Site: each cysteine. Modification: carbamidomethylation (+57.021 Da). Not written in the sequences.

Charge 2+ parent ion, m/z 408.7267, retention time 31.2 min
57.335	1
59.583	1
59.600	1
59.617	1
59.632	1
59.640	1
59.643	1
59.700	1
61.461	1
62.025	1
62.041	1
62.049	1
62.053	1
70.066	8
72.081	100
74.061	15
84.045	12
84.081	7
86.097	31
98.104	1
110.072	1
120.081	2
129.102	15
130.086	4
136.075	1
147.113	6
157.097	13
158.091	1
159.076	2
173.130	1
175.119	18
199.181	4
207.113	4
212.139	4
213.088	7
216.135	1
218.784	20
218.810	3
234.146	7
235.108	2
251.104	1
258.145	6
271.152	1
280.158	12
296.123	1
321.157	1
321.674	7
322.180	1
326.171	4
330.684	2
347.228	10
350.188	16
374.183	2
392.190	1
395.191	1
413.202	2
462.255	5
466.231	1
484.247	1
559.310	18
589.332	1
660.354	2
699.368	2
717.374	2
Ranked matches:
#1 VGTPDLSK | confident
Precursor error: -0.0 ppm
Explained intensity: 75%
Protein: acetyl-CoA C-acyltransferase (Mtpbeta, O77466)
Protein's organism: Drosophila melanogaster
Measured neutral mass: 815.439 Da
Stretches of unproven order: none
Peak labels:
Imm-P: 70.066
Imm-V: 72.081
Imm-T: 74.061
Imm-K-NH3: 84.081
Imm-L/I: 86.097
a2: 129.102
y1-NH3: 130.086
y1: 147.113
b2: 157.097
int(GT): 159.076
int(PD): 213.088
y2-H2O: 216.135
y2: 234.146
b3: 258.145
y5-H2O(2+): 271.152
y5(2+): 280.158
y6-H2O(2+): 321.674
int(PDL): 326.171
y6(2+): 330.684
y3: 347.228
y7-H2O(2+): 350.188
int(PDLS): 413.202
y4: 462.255
y5: 559.310
y6: 660.354
y7-H2O: 699.368
y7: 717.374

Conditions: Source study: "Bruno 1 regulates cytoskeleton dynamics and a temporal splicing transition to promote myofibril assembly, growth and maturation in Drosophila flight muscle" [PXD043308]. The analysed material came from Drosophila melanogaster. Sample conditions: material: flight muscle. The protein sample was treated with trypsin for digestion. Instrument used: Q Exactive HF. Fragmentation used: HCD.